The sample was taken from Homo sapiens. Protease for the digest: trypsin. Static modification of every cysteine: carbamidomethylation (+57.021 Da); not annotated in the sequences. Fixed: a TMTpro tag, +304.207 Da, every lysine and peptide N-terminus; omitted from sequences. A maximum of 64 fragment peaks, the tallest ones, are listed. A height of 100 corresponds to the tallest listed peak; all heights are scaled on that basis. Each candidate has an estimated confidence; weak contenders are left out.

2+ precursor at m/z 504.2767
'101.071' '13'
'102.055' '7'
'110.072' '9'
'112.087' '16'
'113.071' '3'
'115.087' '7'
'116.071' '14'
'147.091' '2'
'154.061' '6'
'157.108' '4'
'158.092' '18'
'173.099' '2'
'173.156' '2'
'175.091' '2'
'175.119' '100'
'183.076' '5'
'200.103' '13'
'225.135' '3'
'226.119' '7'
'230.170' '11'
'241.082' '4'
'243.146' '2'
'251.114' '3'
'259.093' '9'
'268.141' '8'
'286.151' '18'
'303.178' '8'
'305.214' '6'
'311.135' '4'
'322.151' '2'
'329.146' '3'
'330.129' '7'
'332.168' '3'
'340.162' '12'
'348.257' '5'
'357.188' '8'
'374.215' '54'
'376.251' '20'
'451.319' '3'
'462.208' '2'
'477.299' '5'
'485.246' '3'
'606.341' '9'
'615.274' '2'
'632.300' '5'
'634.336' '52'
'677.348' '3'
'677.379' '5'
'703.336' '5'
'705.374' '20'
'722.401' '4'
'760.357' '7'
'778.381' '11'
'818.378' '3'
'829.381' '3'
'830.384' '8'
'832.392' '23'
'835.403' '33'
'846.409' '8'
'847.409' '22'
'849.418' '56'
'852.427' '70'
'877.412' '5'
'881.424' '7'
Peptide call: AEEAGAR - probable
Modifications: only the fixed ones
Theoretical neutral mass: 1006.5368 Da
Mass error: +2.0 ppm
Intensity explained: 51%
Organism: Homo sapiens
Measured neutral mass: 1006.539 Da
Order not fixed by the main ion series: G5-A6
Identified fragments: 102.055: imm. E, 112.087: imm. R-NH3, 157.108: y1-H2O, 158.092: y1-NH3, 175.119: y1, 200.103: AGA internal, 241.082: EE-H2O internal, 259.093: EE internal, 286.151: y3-NH3, 303.178: y3, 305.214: whole tag, 329.146: EAGA internal, 330.129: EEA internal, 348.257: a1, 357.188: y4-NH3, 374.215: y4, 376.251: b1, 477.299: a2, 485.246: y5-H2O, 606.341: a3, 615.274: y6-NH3, 632.300: y6, 634.336: b3, 677.379: a4, 705.374: b4